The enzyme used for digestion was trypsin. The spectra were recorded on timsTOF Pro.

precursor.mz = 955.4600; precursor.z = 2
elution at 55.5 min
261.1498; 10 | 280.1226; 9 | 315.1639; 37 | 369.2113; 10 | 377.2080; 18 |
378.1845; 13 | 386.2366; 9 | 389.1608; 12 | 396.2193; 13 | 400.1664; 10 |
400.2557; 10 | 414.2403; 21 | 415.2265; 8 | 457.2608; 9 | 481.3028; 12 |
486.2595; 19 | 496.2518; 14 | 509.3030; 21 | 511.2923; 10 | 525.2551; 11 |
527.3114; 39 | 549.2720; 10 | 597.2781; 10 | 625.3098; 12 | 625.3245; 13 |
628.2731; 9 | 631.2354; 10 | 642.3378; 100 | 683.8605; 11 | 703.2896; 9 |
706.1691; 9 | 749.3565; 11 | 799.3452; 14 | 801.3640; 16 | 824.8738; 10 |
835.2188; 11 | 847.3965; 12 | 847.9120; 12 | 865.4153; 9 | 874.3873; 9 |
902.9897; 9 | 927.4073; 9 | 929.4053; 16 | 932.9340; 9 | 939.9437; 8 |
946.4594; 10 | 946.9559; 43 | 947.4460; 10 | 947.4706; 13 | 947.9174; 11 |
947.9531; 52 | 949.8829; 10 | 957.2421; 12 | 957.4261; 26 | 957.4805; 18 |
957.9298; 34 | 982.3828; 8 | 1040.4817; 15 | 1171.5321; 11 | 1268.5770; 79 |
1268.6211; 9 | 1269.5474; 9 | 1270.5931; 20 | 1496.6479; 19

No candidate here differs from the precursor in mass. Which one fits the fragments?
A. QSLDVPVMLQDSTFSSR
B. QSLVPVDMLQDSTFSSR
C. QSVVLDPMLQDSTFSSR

Choice C (QSVVLDPMLQDSTFSSR).

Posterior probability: 0.99
Assigned peaks: y4 at 496.2518; y7 at 799.3452; y8 at 927.4073; y9 at 1040.4817; y10 at 1171.5321; y11 at 1268.5770; y15^2 at 847.9120; b3 at 315.1639; b5 at 527.3114; b6 at 642.3378; b4-H2O at 396.2193; b5-H2O at 509.3030; b6-NH3 at 625.3245; p-H2O^2 at 946.4594; p-NH3^2 at 946.9559